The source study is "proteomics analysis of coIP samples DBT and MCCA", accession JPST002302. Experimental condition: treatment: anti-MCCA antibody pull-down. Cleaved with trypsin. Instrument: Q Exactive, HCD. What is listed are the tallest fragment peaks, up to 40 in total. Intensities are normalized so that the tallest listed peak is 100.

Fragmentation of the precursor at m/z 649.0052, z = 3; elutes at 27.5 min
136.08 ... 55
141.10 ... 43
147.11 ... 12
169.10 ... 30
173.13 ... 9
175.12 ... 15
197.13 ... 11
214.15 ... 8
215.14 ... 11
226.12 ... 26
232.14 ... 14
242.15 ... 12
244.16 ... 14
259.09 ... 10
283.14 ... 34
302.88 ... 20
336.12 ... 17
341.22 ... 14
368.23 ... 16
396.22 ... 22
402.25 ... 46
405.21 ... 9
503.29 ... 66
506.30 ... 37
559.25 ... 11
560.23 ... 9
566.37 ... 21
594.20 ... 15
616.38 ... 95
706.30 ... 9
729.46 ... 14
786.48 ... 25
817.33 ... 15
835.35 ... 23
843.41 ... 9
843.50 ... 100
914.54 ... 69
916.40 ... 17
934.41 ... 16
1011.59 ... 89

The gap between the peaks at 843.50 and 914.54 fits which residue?
That is a gap of 71.04, so it matches alanine (A) (residue mass 71.04).

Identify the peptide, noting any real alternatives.
1. QLYGDEEVPAGGIITGIGR (firm)

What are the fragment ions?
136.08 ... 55 Imm-Y
141.10 ... 43 int(PA-CO)
147.11 ... 12 unknown
169.10 ... 30 int(PA)
173.13 ... 9 unknown
175.12 ... 15 y1
197.13 ... 11 int(VP)
214.15 ... 8 a2
215.14 ... 11 int(IT)
226.12 ... 26 int(PAG)
232.14 ... 14 y2
242.15 ... 12 b2
244.16 ... 14 unknown
259.09 ... 10 int(EE)
283.14 ... 34 int(PAGG)
302.88 ... 20 unknown
336.12 ... 17 int(YGD)
341.22 ... 14 int(GGII)
368.23 ... 16 unknown
396.22 ... 22 int(PAGGI)
402.25 ... 46 y4
405.21 ... 9 b3
503.29 ... 66 y5
506.30 ... 37 y11(2+)
559.25 ... 11 b5-H2O
560.23 ... 9 b5-NH3
566.37 ... 21 unknown
594.20 ... 15 unknown
616.38 ... 95 y6
706.30 ... 9 b6
729.46 ... 14 y7
786.48 ... 25 y8
817.33 ... 15 b7-H2O
835.35 ... 23 b7
843.41 ... 9 unknown
843.50 ... 100 y9
914.54 ... 69 y10
916.40 ... 17 b8-H2O
934.41 ... 16 b8
1011.59 ... 89 y11

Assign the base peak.
The peak at m/z 843.50 is y9: the last 9 residues (GGIITGIGR), charge 1+.

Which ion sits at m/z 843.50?
The signal at m/z 843.50 is annotated y9: the last 9 residues (GGIITGIGR), charge 1+.

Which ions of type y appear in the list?
y1, y2, y4, y5, y6, y7, y8, y9, y10 and y11.

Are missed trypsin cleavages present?
No, none.